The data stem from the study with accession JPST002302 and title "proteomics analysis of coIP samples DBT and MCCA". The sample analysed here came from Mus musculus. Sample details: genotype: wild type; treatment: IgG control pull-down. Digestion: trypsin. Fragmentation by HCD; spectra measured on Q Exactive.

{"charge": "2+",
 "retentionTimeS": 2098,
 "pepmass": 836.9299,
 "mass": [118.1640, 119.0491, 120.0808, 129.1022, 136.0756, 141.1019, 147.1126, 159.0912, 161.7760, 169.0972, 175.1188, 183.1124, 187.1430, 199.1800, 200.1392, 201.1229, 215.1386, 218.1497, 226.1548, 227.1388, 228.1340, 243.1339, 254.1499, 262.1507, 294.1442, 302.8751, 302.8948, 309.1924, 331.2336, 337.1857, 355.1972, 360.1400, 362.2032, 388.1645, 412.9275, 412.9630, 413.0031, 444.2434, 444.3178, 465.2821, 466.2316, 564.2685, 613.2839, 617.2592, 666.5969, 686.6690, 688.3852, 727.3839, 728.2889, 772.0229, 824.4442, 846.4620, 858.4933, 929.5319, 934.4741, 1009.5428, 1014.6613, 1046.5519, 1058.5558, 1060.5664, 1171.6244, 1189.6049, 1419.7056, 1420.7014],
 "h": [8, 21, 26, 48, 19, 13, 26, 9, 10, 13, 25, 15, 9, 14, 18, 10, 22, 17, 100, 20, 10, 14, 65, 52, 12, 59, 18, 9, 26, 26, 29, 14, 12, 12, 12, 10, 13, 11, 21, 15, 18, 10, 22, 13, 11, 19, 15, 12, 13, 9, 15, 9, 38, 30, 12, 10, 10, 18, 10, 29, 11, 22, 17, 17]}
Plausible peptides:
* (+26.02)-NLTEEMAGLDEIIAK (fairly confident, 90%)
Modified residues: an acetaldehyde adduct on the N-terminus | Mass error: +3.8 ppm | Protein: Myosin-6 (Myh6, Q02566) | Position in protein: 979-993 | Protein's organism: Mus musculus | Observed mass: 1671.845 Da | Residues the ladder does not order: N1-L2, G8-L9, D10-E11
Labelled peaks: 129.1022 [y1-H2O] | 147.1126 [y1] | 187.1430 [int(LT-CO)] | 200.1392 [y2-H2O] | 201.1229 [y2-NH3] | 215.1386 [int(LT)] | 218.1497 [y2] | 226.1548 [a2] | 243.1339 [int(EI)] | 254.1499 [b2] | 331.2336 [y3] | 337.1857 [b3-H2O] | 355.1972 [b3] | 360.1400 [int(TEE)] | 444.3178 [y4] | 466.2316 [b4-H2O] | 613.2839 [b5] | 688.3852 [y6] | 858.4933 [y8] | 929.5319 [y9] | 1060.5664 [y10] | 1189.6049 [y11] | 1419.7056 [y13] | 1420.7014 [y13 isotope]